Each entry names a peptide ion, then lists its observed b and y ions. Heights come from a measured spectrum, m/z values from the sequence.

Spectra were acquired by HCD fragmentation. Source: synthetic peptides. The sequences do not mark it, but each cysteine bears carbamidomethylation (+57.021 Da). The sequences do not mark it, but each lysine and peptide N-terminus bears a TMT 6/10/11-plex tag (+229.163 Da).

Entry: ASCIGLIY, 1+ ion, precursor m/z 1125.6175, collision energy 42
301.207|50 <b1>; 388.239|55 <b2>; 548.270|100 <b3>; 661.354|33 <b4>; 718.376|79 <b5>
831.460|8 <b6>

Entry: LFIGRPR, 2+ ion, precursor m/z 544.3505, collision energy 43
175.119|44 <y1>; 272.172|65 <y2>; 343.254|100 <b1>; 408.768|33 <b5²⁺>; 428.273|5 <y3>
490.323|99 <b2>; 598.378|12 <y5>; 603.407|40 <b3>; 660.428|35 <b4>; 745.447|23 <y6>
816.529|7 <b5>

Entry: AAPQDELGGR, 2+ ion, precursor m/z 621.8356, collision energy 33
175.119|27 <y1>; 289.162|6 <y3>; 301.207|56 <b1>; 372.244|82 <b2>; 402.246|43 <y4>
531.289|100 <y5>; 597.356|13 <b4>; 646.315|5 <y6>; 712.383|89 <b5>; 774.374|2 <y7>
841.425|56 <b6>; 871.427|79 <y8>; 942.464|44 <y9>; 954.509|18 <b7>; 1011.531|8 <b8>
1068.552|18 <b9>

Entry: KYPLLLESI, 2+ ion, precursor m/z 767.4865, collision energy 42
132.102|7 <y1>; 219.134|9 <y2>; 480.818|100 <b4²⁺>; 537.360|56 <b5²⁺>; 587.428|19 <b1>
593.902|14 <b6²⁺>; 658.423|7 <b7²⁺>; 750.491|12 <b2>; 847.544|2 <b3>; 960.628|8 <b4>
1073.712|5 <b5>

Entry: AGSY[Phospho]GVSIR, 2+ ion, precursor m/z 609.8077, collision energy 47
175.119|100 <y1>; 288.203|16 <y2>; 301.207|26 <b1>; 358.229|16 <b2>; 375.235|18 <y3>
445.261|28 <b3>; 474.303|4 <y4>; 531.325|7 <y5>; 688.290|14 <b4>; 745.312|39 <b5>
774.355|2 <y6>; 844.380|10 <b6>; 861.387|4 <y7>; 918.408|8 <y8>

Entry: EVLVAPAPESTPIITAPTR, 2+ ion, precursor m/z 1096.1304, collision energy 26
175.119|1 <y1>; 359.213|9 <b1>; 373.219|5 <y3>; 444.257|3 <y4>; 458.281|18 <b2>
545.304|3 <y5>; 571.365|29 <b3>; 641.854|1 <y12²⁺>; 658.388|2 <y6>; 670.434|63 <b4>
725.899|2 <y14²⁺>; 741.471|100 <b5>; 761.417|2 <y15²⁺>; 838.524|2 <b6>; 868.525|4 <y8>
909.561|12 <b7>; 969.573|1 <y9>; 1056.605|3 <y10>; 1135.656|2 <b9>; 1282.700|7 <y12>
1323.736|2 <b11>; 1353.737|2 <y13>; 1450.790|35 <y14>; 1521.827|15 <y15>; 1620.896|4 <y16>

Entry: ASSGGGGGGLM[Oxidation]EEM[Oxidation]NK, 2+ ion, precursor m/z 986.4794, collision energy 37
301.207|100 <b1>; 376.276|75 <y1>; 388.239|64 <b2>; 475.271|39 <b3>; 490.319|65 <y2>
532.293|30 <b4>; 589.314|28 <b5>; 637.354|17 <y3>; 646.336|32 <b6>; 703.357|32 <b7>
760.379|27 <b8>; 766.397|17 <y4>; 817.400|53 <b9>; 895.439|8 <y5>; 930.484|64 <b10>
1206.562|10 <b12>